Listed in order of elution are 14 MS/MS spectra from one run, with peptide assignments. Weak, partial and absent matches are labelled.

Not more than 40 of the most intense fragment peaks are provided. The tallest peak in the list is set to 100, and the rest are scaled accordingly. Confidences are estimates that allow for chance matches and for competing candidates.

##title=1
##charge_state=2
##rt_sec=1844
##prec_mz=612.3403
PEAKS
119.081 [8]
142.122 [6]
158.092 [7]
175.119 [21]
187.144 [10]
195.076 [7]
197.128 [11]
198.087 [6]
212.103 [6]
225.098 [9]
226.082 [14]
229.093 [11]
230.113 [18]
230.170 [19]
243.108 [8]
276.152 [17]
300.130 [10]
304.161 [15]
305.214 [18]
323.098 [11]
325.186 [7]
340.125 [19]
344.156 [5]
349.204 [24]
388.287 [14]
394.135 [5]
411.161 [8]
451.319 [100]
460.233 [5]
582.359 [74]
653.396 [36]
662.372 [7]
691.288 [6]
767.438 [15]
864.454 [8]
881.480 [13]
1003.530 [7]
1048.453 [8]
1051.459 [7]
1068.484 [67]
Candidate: unassigned

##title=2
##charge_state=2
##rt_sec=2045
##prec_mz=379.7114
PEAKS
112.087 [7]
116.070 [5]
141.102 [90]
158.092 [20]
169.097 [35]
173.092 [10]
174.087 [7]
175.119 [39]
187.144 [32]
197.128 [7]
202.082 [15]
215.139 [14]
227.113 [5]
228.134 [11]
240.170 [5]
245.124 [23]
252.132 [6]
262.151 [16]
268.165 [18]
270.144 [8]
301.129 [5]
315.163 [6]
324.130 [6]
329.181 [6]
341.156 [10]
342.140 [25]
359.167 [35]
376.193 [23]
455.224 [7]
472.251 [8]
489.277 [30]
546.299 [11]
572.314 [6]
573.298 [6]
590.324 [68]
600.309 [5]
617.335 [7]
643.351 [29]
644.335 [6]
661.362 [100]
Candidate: (ac)-AGVGAVSR
Conf.: 0.45
Not ruled out: other, 0.55
Annotation:
m/z 112.087: imm. R-17
m/z 158.092: y1-17
m/z 175.119: y1
m/z 245.124: y2-17
m/z 252.132: b3-18
m/z 262.151: y2
m/z 270.144: b3
m/z 472.251: y5-17
m/z 489.277: y5

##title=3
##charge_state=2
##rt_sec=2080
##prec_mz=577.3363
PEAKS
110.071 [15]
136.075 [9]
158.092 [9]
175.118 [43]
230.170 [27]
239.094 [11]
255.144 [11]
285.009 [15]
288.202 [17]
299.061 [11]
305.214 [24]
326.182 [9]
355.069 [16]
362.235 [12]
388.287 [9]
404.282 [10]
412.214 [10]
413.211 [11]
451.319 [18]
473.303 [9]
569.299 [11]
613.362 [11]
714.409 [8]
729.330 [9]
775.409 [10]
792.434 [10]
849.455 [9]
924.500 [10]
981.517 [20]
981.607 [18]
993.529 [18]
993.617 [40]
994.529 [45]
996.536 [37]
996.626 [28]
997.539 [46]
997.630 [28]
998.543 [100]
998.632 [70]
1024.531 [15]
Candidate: (tmtpro)-GPPGPTPAR
Conf.: 0.65
Not ruled out: other, 0.35
Annotation:
m/z 158.092: y1-17
m/z 175.118: y1
m/z 305.214: cleaved tag
m/z 326.182: y3-17
m/z 362.235: b1
m/z 613.362: b4
m/z 775.409: y8-17
m/z 792.434: y8

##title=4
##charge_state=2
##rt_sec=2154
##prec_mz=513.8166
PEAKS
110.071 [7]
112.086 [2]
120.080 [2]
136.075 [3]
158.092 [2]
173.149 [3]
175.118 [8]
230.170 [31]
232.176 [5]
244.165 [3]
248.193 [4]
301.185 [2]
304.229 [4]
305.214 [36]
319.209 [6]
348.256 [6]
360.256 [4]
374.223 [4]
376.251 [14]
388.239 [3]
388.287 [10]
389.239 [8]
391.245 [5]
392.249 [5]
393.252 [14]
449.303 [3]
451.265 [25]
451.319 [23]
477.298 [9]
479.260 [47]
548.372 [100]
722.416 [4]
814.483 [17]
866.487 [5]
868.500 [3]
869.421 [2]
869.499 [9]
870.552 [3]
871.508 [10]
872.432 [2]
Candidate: unidentified

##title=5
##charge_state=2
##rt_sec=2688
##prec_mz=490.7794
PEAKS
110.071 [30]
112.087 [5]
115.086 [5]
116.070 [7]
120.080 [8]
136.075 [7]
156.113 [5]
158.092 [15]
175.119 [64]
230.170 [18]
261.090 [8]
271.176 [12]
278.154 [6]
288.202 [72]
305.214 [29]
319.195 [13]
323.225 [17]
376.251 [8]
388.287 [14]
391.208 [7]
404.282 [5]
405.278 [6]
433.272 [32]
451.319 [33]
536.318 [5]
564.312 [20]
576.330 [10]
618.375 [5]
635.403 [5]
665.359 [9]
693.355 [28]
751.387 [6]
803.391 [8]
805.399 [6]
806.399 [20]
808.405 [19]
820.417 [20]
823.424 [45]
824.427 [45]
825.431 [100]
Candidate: no confident match

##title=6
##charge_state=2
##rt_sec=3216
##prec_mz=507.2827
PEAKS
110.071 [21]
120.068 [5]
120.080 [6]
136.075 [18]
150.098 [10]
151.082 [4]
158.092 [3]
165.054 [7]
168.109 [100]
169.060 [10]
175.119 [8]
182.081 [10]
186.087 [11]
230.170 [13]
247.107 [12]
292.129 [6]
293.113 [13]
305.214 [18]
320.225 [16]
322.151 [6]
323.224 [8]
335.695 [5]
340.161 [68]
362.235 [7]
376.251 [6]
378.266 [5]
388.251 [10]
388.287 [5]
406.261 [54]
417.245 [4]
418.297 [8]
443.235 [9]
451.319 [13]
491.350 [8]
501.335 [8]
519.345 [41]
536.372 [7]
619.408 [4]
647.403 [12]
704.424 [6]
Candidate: no reliable match

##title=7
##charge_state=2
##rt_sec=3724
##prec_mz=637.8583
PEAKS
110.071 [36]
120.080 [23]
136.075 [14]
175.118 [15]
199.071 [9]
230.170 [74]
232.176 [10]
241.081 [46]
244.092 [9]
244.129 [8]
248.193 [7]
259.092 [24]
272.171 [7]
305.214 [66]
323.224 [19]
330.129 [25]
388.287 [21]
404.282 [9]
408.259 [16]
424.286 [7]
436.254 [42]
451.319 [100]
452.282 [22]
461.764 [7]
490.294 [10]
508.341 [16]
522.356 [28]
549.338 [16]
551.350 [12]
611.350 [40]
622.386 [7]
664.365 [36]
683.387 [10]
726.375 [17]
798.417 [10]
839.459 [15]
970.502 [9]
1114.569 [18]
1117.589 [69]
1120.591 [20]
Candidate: no peptide assigned

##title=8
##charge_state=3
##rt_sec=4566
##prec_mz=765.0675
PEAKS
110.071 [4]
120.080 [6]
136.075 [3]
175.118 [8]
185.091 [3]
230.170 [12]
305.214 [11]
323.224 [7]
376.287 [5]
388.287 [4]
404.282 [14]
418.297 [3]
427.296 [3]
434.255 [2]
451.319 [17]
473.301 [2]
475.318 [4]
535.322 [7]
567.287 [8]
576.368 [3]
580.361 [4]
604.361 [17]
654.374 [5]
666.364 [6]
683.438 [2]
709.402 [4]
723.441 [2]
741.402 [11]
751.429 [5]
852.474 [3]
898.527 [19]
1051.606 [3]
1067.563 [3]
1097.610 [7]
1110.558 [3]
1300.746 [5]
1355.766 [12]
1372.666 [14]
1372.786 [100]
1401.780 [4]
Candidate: not identified

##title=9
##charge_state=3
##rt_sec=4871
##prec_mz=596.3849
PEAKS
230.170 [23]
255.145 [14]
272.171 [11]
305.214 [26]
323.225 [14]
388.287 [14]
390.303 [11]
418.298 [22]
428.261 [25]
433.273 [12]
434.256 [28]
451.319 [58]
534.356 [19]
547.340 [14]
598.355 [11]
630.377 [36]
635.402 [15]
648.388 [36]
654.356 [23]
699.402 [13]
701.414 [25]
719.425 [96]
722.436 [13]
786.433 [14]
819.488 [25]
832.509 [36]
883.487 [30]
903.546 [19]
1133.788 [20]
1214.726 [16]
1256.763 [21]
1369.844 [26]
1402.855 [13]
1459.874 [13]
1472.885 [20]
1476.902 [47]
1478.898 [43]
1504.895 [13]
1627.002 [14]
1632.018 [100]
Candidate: none found

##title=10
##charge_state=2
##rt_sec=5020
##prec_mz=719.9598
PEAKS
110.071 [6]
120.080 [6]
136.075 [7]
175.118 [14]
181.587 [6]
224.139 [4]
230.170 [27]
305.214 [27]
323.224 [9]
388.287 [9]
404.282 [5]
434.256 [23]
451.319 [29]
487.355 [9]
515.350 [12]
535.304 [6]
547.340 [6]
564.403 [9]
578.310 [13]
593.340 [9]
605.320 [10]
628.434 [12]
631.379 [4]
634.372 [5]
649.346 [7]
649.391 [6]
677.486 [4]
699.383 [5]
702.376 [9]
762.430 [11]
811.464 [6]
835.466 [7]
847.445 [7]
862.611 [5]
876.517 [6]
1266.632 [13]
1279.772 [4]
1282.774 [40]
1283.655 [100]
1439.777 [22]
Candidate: none found

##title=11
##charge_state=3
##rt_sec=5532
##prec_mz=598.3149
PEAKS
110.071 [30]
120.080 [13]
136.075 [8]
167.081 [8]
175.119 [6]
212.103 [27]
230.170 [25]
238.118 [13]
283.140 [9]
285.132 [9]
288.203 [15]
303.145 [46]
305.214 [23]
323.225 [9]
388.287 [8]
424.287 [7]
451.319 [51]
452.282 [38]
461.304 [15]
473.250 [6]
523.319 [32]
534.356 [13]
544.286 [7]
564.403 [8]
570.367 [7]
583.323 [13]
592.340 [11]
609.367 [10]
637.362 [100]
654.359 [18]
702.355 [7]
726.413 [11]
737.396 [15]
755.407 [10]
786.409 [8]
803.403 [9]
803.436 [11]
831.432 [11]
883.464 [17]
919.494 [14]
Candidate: unidentified

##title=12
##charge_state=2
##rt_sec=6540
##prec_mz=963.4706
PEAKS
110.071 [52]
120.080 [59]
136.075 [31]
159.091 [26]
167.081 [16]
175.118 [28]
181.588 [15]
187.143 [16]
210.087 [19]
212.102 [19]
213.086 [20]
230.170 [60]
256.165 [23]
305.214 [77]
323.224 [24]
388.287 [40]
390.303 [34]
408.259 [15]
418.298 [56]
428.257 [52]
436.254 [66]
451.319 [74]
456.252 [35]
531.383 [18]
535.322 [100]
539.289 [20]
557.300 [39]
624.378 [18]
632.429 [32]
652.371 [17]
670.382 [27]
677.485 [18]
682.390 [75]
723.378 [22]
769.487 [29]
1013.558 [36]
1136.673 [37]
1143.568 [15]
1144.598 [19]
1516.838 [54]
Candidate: unidentified

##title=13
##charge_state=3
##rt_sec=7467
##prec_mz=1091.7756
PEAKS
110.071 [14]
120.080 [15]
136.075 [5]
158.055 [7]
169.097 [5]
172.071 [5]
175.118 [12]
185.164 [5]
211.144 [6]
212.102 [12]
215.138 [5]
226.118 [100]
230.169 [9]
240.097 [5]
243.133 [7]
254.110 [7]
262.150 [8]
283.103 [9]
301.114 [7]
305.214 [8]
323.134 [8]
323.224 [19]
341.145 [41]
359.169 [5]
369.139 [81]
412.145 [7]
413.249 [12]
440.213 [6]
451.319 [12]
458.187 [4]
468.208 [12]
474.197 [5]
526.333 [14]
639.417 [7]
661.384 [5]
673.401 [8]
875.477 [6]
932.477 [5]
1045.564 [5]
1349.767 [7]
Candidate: none found

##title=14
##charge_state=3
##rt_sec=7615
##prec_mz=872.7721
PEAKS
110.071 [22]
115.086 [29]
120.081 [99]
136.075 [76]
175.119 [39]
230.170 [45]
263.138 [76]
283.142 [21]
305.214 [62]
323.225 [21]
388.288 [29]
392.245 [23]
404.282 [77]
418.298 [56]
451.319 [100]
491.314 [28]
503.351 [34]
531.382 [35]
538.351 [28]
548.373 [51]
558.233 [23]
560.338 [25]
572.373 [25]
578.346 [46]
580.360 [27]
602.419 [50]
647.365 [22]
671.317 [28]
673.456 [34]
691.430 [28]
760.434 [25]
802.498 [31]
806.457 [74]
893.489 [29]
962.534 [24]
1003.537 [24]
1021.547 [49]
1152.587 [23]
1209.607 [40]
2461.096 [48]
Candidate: (tmtpro)-SVSLDSQMGYLPTPGSMANLPF
Conf.: 0.90
Theoretical neutral mass: 2615.2936 Da
Error: +0.3 ppm
Share of listed intensity explained: 45%
Bond coverage: 10 of 21
Annotation:
m/z 120.081: imm. F
m/z 136.075: imm. Y
m/z 263.138: y2
m/z 305.214: cleaved tag
m/z 392.245: b1
m/z 491.314: b2
m/z 558.233: internal PGSMAN
m/z 560.338: b3-18
m/z 578.346: b3
m/z 691.430: b4
m/z 806.457: b5
m/z 893.489: b6
m/z 1003.537: b7-18
m/z 1021.547: b7
m/z 1152.587: b8
m/z 1209.607: b9

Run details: The origin of the sample is Mus musculus. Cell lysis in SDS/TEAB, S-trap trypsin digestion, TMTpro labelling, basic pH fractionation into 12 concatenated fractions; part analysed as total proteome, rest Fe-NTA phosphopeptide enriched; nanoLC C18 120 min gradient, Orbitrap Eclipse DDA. Conditions of this sample: material: chondrocytes; extract: total protein (unenriched); fraction: 10. Digestion of the proteins employed trypsin.